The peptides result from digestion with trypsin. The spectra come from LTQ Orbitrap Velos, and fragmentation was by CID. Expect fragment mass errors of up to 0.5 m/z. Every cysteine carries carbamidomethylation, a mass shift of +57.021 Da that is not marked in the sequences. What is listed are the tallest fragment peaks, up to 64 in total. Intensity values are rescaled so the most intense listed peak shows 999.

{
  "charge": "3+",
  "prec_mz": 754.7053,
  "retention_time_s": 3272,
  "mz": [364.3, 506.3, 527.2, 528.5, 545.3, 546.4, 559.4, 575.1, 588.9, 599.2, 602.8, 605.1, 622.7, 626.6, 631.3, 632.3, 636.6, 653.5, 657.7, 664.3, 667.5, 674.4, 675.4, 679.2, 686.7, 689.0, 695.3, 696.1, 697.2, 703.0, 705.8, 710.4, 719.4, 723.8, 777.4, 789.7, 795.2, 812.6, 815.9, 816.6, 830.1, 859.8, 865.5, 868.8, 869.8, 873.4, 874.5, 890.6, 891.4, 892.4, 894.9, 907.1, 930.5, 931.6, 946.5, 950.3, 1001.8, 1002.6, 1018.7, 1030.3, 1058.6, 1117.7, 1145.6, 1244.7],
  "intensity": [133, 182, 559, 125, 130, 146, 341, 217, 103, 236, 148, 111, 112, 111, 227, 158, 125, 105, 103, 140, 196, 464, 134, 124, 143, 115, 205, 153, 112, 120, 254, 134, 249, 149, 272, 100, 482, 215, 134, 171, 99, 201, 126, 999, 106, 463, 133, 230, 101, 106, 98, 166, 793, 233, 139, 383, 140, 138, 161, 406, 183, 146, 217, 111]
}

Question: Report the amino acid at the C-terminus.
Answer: Lysine, K.

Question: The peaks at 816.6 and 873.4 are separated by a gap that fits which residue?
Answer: Measured gap 56.8 versus residue mass 57.0: a match to glycine (G).

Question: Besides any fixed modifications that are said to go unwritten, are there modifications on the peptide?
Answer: None.

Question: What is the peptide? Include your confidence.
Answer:
1) DTHNPVIIQVSQGGAAFYCGK, secure

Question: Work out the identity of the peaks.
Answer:
364.3 y3+
527.2 y4+
559.4 b10++
664.3 b6+
674.4 y5+
675.4 y5+ 13C
695.3 b13++
777.4 b7+
795.2 b16++
816.6 y7+
868.8 b17++
873.4 y8+
874.5 y8+ 13C
890.6 b8+
891.4 b8+ 13C
930.5 y9+
931.6 y9+ 13C
950.3 b18++
1018.7 b9+
1030.3 b19++
1058.6 y10+ or b20++
1117.7 b10+
1145.6 y11+
1244.7 y12+

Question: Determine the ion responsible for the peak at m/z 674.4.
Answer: The m/z 674.4 peak is y5+, meaning the last 5 residues (FYCGK), charge 1+.

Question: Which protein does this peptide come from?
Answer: fructose-bisphosphate aldolase (alc, Q42729), residues 50 to 70.

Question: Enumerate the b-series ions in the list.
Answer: b6, b7, b8, b9, b10, b13, b16, b17, b18 and b19.